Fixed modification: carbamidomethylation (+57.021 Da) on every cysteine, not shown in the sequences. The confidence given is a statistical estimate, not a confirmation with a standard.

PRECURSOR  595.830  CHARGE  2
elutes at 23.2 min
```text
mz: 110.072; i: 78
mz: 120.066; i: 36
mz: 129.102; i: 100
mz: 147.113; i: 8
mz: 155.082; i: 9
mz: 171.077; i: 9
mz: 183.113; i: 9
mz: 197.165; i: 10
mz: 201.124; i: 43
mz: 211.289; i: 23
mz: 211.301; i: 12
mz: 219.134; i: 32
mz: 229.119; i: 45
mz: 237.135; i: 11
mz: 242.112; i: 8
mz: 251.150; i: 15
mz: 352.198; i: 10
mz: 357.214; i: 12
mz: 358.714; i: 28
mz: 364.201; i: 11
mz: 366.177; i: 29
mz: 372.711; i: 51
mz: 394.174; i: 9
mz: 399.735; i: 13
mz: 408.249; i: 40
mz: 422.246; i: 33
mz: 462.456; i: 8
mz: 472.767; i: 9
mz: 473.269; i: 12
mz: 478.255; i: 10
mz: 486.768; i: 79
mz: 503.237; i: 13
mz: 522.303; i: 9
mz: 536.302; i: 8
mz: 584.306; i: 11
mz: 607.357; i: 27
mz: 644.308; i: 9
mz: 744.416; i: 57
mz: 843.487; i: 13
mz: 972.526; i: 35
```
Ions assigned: 120.07 y1 +T, 219.13 y2 +V, 584.31 y5 +HVE, 357.21 b3 +KLD, 607.36 b5 +HL, 744.42 b6 +H, 372.71 b6++, 843.49 b7 +V, 422.25 b7++, 972.53 b8 +E, 486.77 b8++, 536.30 b9++ +V, 201.12 y2-H2O, 364.20 b6-NH3++, 478.26 b8-NH3++, 229.12 int LD, 237.14 int HV, 251.15 int HL, 366.18 int LDH, 503.24 int DHLH, 110.07 H immonium
Call: KLDHLHVEVT (confident, 99%)
Modifications: none
Protein match: Inter-alpha-trypsin inhibitor heavy chain H5 (ITIH5, Q86UX2)
Organism: Homo sapiens
Termini: one end was not made by the enzyme
Order taken from the database: K1-D3, H4-L5

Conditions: Taxon: Homo sapiens. The sample: material: brain microvessels; extract: tryptic peptides (FASP). The peptides result from digestion with trypsin. Fragment spectra were generated by HCD and measured on Q Exactive HF.